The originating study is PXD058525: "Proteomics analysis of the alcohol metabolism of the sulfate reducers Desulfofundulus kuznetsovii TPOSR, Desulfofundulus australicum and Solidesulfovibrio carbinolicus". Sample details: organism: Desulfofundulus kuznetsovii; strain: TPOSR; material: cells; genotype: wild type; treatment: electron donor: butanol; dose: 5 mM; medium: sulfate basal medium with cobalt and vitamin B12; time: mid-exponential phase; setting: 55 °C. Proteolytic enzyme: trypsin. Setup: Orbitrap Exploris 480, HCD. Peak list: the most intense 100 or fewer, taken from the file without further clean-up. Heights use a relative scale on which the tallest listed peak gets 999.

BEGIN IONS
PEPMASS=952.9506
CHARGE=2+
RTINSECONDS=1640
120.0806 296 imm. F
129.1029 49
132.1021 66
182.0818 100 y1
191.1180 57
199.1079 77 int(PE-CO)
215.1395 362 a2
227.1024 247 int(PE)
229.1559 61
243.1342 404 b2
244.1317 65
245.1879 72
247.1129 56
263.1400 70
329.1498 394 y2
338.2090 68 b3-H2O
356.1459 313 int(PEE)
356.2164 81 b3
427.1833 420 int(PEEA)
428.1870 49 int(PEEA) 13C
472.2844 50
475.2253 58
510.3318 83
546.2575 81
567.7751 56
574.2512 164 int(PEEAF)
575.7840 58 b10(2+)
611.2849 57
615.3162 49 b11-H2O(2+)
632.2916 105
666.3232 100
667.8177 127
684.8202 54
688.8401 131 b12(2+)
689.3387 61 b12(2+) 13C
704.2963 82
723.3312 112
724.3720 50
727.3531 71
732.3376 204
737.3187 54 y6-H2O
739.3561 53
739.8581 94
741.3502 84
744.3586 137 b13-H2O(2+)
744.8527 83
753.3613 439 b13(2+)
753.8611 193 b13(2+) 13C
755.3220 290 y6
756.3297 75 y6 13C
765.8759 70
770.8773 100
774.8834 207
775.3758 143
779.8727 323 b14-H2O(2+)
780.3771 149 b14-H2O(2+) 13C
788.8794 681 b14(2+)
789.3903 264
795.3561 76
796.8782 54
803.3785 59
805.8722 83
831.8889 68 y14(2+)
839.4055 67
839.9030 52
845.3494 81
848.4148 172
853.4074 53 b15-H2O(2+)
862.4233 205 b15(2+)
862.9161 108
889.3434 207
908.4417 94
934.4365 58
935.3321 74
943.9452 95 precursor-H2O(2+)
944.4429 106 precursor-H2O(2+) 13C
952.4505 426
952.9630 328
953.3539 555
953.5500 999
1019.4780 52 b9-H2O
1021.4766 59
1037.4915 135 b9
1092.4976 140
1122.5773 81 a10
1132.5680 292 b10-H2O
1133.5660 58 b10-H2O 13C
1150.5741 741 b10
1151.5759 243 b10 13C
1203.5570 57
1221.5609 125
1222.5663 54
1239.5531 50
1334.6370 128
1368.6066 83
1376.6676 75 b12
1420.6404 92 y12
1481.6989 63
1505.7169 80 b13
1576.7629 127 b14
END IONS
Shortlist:
* EILEGKHDDLPEEAFY (0.99)
PTMs: none
Error: +1.4 ppm
Bonds covered: 9 of 15
Observed mass: 1903.887 Da
Residues whose order the peaks leave open: E1-I2, G5-D9, P11-E12